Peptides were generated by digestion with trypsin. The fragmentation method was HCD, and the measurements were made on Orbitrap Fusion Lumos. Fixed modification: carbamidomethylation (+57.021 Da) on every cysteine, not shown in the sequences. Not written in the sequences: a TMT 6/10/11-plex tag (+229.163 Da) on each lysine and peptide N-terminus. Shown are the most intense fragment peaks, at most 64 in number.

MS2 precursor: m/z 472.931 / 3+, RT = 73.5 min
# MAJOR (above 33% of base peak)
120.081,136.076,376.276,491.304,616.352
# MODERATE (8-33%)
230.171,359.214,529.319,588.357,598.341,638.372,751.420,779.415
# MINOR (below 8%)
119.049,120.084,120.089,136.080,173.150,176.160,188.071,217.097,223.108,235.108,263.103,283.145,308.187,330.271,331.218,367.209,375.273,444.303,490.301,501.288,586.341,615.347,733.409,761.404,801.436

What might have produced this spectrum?
1) ELGSYFDK | 0.99

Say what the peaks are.
- imm(F), 120.081
- imm(Y), 136.076
- cleaved tag, 230.171
- int. FD-28, 235.108
- int. FD, 263.103
- a(1), 331.218
- b(1), 359.214
- y(1), 376.276
- a(2), 444.303
- y(2), 491.304
- b(3), 529.319
- a(4), 588.357
- b(4)-18, 598.341
- b(4), 616.352
- y(3), 638.372
- a(5), 751.420
- b(5)-18, 761.404
- b(5), 779.415
- y(4), 801.436

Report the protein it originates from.
C-phycocyanin beta subunit (cpcB1, P06539), residues 160 to 167 (not unique: other genes encoding it, 1).

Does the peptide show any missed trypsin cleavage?
The peptide contains none.